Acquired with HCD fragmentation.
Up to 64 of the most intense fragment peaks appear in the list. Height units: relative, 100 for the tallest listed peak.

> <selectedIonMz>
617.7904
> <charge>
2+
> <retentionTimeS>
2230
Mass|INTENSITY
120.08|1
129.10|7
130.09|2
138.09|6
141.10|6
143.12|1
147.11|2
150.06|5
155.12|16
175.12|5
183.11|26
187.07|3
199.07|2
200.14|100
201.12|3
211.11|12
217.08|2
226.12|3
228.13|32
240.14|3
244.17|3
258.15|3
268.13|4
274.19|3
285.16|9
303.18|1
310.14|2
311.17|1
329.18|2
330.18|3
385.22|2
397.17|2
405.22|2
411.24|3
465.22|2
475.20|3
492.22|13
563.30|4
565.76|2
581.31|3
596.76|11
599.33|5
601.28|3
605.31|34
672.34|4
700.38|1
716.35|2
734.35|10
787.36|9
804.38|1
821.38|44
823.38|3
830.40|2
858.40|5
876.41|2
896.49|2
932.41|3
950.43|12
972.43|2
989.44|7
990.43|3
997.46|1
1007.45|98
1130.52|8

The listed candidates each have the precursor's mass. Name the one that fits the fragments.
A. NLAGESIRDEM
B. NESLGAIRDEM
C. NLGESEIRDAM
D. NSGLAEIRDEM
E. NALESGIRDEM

Chosen: C (NLGESEIRDAM). b and y ions that find a matching peak: 3 for A, 2 for B, 9 for C, 1 for D and 1 for E.

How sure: secure, 99%
Fragment ions: 150.06 (y1), 187.07 (int GE), 199.07 (int ES-H2O), 200.14 (a2), 211.11 (b2-NH3), 217.08 (int ES), 228.13 (b2), 268.13 (b3-NH3), 285.16 (b3), 385.22 (int IRD), 397.17 (b4-NH3), 475.20 (y4-NH3), 492.22 (y4), 605.31 (y5), 716.35 (y6-H2O), 734.35 (y6), 821.38 (y7), 932.41 (y8-H2O), 950.43 (y8), 989.44 (y9-H2O), 997.46 (b9-NH3), 1007.45 (y9)